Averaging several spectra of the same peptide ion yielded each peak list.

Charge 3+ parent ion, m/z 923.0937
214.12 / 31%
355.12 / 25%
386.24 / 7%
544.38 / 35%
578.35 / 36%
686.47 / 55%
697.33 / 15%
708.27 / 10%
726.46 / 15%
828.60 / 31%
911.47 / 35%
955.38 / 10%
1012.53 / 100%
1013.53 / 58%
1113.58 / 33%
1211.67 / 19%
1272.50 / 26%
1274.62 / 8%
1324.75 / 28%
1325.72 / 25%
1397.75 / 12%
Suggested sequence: SGGGGGGGGGGGGGGSGGANVANVVTDAFFN[Deamidated]GIK [35%]; SGGGGGGGGGGGGGGSGGANVAN[Deamidated]VVTDAFFNGIK [15%]; SGGGGGGGGGGGGGGSGGAN[Deamidated]VANVVTDAFFNGIK [5%]; other [45%]
Same sequence; the site is what is uncertain.
Assignments for the leading candidate:
214.12 / 31% = n/a
355.12 / 25% = b(6)-H2O
386.24 / 7% = n/a
544.38 / 35% = b(18)++
578.35 / 36% = n/a
686.47 / 55% = b(21)++
697.33 / 15% = b(12)-H2O
708.27 / 10% = y(6)-H2O
726.46 / 15% = y(6)
828.60 / 31% = b(24)++
911.47 / 35% = n/a
955.38 / 10% = b(16)-H2O
1012.53 / 100% = b(28)-H2O++
1013.53 / 58% = y(9)
1113.58 / 33% = n/a
1211.67 / 19% = y(11)
1272.50 / 26% = b(20)
1274.62 / 8% = y(31)-H2O++
1324.75 / 28% = n/a
1325.72 / 25% = y(12)
1397.75 / 12% = n/a

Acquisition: Sampled organism(s): Zea mays. The spectra were recorded with HCD fragmentation. Fragment tolerance: 0.5 m/z.